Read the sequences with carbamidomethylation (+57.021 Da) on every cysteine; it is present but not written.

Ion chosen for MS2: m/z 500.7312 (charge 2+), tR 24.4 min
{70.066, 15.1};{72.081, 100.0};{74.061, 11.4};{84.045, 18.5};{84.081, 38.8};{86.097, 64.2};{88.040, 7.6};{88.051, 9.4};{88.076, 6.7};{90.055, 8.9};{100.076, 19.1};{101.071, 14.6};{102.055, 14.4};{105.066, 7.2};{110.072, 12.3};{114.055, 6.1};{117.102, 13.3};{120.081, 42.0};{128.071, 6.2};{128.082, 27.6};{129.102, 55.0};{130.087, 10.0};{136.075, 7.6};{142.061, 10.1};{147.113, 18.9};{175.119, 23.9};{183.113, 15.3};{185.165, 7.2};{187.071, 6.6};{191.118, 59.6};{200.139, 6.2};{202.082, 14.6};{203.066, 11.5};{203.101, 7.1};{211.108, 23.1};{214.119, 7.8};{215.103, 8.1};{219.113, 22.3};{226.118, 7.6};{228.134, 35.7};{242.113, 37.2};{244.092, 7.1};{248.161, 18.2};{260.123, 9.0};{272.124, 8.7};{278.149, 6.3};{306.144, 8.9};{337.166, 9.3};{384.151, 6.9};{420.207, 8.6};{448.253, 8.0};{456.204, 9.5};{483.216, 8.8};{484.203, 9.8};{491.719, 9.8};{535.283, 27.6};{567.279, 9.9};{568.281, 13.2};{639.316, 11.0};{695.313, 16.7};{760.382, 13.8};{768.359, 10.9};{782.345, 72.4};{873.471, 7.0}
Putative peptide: AFSCSSSVR [0.99]
Mods: only the fixed ones; Monoisotopic mass: 999.4444 Da; Precursor mass error: +3.5 ppm; Share of listed intensity explained: 35%; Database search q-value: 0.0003; Organism: Homo sapiens; Neutral mass: 999.448 Da; Stretches of unproven order: A1-F2, S6-V8
Ions assigned: 175.12: y1; 448.25: y4; 535.28: y5; 695.31: y6; 782.35: y7; 219.11: b2; 306.14: b3; 456.20: y8-H2O++; 191.12: a2; 278.15: a3; 491.72: precursor-H2O++; 72.08: imm V; 120.08: imm F

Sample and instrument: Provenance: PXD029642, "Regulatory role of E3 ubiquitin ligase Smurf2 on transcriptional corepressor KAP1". This one is from Homo sapiens. Recorded for this sample: strain: HEK293T; material: cells; genotype: FLAG-KAP1 overexpression. Protease: trypsin. Instrument = Q Exactive; fragmentation = HCD.